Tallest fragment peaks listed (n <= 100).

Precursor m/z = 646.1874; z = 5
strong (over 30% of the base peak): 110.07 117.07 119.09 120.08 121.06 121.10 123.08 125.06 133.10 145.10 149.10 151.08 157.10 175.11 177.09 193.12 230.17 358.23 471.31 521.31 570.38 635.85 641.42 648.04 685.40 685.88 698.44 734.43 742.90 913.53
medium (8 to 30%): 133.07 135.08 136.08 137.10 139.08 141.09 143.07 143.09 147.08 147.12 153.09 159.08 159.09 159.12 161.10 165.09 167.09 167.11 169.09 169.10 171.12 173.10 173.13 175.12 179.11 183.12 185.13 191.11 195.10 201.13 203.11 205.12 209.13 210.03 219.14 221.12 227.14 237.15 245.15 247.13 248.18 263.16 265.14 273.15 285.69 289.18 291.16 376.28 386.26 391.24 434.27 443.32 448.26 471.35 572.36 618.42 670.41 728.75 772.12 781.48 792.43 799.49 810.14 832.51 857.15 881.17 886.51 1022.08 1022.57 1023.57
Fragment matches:
- 175.12: y1
- 521.31: y6²⁺
- 635.85: y9²⁺
- 742.90: y11²⁺
- 792.43: y12²⁺
- 685.40: y14³⁺
- 734.43: y15³⁺
- 772.12: y16³⁺
- 810.14: y17³⁺
- 886.51: y20³⁺
- 358.23: b1
- 471.31: b2
- 570.38: b3
- 641.42: b4
- 698.44: b5
- 799.49: b6
- 913.53: b7
- 781.48: b6-H2O
- 443.32: a2
- 572.36: internal-K(tmt)VD
- 618.42: internal-FIK(tmt)
- 110.07: immonium H
- 120.08: immonium F
- 230.17: whole tag
Suggested sequence: (tmt)-QIVAGTNLFIK(tmt)VDVGGDK(tmt)C(cam)VHLR (confident)
PTMs: a TMT 6/10/11-plex tag on the N-terminus, a TMT 6/10/11-plex tag on K11, a TMT 6/10/11-plex tag on K18 and carbamidomethylation on C19
Molecular formula: C136[13C]12H247N36[15N]3O38S
Theoretical neutral mass: 3225.8629 Da
Precursor error: +11.7 ppm
Explained intensity: 39%
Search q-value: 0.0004
Taxon: Mus musculus
Measured neutral mass: 3225.901 Da
Order not fixed by the main ion series: I10-K11, D13-V14, G15-D17, K18-L22

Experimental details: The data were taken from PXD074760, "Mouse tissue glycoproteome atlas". The sample was prepared from Mus musculus. This study builds a tissue-resolved N-glycoproteome and proteome atlas of adult male and female C57BL/6N mice across 19 tissues to find sex-linked glycosylation differences. For each tissue, digests from five male and five female mice plus a pooled reference were TMT11plex-labelled, then analysed as HILIC-enriched glycopeptide and unenriched peptide fractions. Sample details: strain: C57BL/6N; material: small intestine; extract: glycopeptide enriched (ZIC-HILIC); sex: 5 male and 5 female mice plus pooled reference in one TMT set. Protein cleavage by trypsin. Measured on Orbitrap Exploris 240 (HCD).